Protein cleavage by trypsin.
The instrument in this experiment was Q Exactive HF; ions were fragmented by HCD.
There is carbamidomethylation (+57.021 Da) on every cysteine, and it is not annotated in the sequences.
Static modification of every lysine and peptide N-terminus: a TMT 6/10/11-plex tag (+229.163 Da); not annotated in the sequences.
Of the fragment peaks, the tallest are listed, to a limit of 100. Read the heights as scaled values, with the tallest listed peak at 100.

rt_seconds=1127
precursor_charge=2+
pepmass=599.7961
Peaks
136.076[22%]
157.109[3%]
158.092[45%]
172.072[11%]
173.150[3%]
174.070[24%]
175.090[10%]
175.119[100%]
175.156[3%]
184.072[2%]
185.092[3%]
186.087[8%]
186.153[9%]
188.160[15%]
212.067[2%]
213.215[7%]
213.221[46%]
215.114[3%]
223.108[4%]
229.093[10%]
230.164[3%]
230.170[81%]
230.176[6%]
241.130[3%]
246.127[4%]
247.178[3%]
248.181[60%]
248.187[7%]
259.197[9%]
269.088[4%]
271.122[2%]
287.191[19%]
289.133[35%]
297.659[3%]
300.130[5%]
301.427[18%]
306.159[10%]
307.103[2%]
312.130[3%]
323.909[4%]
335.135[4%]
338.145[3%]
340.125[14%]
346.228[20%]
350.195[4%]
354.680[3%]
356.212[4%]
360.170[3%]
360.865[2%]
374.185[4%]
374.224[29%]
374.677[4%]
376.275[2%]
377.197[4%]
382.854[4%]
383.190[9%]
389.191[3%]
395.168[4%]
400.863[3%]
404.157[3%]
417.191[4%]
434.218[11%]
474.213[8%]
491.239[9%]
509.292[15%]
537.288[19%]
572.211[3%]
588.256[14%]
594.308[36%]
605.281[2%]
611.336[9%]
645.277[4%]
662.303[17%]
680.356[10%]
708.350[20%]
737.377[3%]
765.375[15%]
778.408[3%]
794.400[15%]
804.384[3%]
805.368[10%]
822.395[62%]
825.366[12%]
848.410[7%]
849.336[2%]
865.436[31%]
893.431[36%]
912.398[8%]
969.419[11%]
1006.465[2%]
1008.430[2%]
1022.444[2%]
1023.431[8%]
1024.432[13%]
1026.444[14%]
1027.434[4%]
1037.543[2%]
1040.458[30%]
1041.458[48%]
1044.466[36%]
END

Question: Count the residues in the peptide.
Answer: It has 10 residues.

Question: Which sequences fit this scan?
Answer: GSYGNGGAMR
Confidence: 0.99
Alternative assignments: none

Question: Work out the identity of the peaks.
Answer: 175.119 [y1] | 306.159 [y2] | 377.197 [y3] | 434.218 [y4] | 491.239 [y5] | 605.281 [y6] | 662.303 [y7] | 825.366 [y8] | 912.398 [y9] | 287.191 [b1] | 374.224 [b2] | 537.288 [b3] | 594.308 [b4] | 708.350 [b5] | 765.375 [b6] | 822.395 [b7] | 893.431 [b8] | 157.109 [y1-H2O] | 158.092 [y1-NH3] | 289.133 [y2-NH3] | 360.170 [y3-NH3] | 417.191 [y4-NH3] | 474.213 [y5-NH3] | 588.256 [y6-NH3] | 645.277 [y7-NH3] | 356.212 [b2-H2O] | 804.384 [b7-H2O] | 805.368 [b7-NH3] | 1006.465 [b9-H2O] | 259.197 [a1] | 346.228 [a2] | 509.292 [a3] | 680.356 [a5] | 737.377 [a6] | 794.400 [a7] | 865.436 [a8] | 172.072 [GN internal] | 186.087 [GGA internal] | 229.093 [GNG internal] | 300.130 [NGGA internal] | 335.135 [YGN internal] | 136.076 [immonium Y] | 230.170 [cleaved tag]

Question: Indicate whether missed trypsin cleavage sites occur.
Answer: Missed cleavages: none.

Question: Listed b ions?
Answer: b1, b2, b3, b4, b5, b6, b7 and b8.

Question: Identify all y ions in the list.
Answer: y1, y2, y3, y4, y5, y6, y7, y8 and y9.